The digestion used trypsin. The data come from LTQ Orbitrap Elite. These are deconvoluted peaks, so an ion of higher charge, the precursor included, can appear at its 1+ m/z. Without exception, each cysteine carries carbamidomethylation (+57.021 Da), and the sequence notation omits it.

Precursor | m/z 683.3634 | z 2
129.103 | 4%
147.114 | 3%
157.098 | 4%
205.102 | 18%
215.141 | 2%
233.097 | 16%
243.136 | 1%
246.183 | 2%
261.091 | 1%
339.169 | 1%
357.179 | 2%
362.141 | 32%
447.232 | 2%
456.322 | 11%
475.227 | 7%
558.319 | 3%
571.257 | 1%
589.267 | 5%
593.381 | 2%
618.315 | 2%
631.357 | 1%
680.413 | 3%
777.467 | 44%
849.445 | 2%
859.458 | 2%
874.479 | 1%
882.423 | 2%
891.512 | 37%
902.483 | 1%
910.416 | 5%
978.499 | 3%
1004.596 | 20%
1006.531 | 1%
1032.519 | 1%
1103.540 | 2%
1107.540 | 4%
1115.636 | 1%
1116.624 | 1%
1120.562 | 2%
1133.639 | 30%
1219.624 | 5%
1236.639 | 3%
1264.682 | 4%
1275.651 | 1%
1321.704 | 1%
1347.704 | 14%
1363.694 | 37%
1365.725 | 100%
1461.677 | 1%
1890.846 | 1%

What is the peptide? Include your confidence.
TMEINPSHPIVK (confident)

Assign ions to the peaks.
129.103: y1-H2O+; 147.114: y1+; 205.102: a2+; 215.141: internal EI-CO; 233.097: b2+; 243.136: internal EI; 246.183: y2+; 261.091: internal ME; 339.169: internal EIN-H2O; 357.179: internal EIN; 362.141: b3+; 447.232: a4+; 456.322: y4+; 475.227: b4+; 558.319: y10-H2O++; 571.257: b5-H2O+; 589.267: b5+; 593.381: y5+; 631.357: internal PSHPIV; 680.413: y6+; 777.467: y7+; 874.479: y8-NH3+; 882.423: a8+; 891.512: y8+; 910.416: b8+; 1004.596: y9+; 1115.636: y10-H2O+; 1120.562: b10+; 1133.639: y10+; 1219.624: b11+; 1264.682: y11+; 1365.725: p+

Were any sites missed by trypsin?
No, none.

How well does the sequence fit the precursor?
By calculation the m/z is 683.3634, which means an error of 0.0 ppm.